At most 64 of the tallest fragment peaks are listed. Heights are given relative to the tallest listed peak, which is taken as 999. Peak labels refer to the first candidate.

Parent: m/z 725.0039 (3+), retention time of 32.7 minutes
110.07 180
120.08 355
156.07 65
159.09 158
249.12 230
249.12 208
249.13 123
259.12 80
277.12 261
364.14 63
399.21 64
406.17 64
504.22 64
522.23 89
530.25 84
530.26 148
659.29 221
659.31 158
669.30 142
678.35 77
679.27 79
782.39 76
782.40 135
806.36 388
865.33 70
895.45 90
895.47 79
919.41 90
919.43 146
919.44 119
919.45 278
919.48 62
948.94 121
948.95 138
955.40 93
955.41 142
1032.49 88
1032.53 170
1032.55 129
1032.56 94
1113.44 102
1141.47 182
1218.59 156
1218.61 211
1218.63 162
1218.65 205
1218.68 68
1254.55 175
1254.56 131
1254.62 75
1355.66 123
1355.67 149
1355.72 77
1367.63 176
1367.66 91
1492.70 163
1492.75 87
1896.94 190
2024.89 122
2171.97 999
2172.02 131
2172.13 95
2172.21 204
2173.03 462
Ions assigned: 156.07 y1 +H, 399.21 y3 +SR, 530.25 y4 +M, 659.29 y5 +E, 806.36 y6 +F, 919.44 y7 +L, 1032.53 y8 +L, 1218.61 y9 +W, 1355.67 y10 +H, 678.35 y10^2, 1492.75 y11 +H, 1896.94 y14 +SWM, 948.94 y14^2, 277.12 b2 +FE, 364.14 b3 +S, 955.40 b7, 1141.47 b8 +W, 1254.55 b9 +L, 1367.63 b10 +L, 249.12 a2, 406.17 internal-MHH, 504.22 internal-EMSR, 110.07 immonium H, 120.08 immonium F
Proposed sequence: FESWMHHWLLFEMSRH (prob. 99%)
Modifications: none
Formula: C102H137N27O23S2
Protein match: HLA class II histocompatibility antigen gamma chain (CD74, P04233)
Protein positions: 181-196

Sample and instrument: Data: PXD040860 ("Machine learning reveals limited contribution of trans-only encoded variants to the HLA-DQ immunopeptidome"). The sample is from Homo sapiens. Conditions of this sample: run type: fraction series; strain: IHW09013; material: HLA-homozygous B lymphoblastoid cells; medium: RPMI with 15% fetal bovine serum and sodium pyruvate; extract: HLA-DQ-bound peptides (SPVL3 antibody affinity eluate); fraction: RP-HPLC fraction 26. No protease was used to prepare these peptides. Acquisition was done on TripleTOF 5600.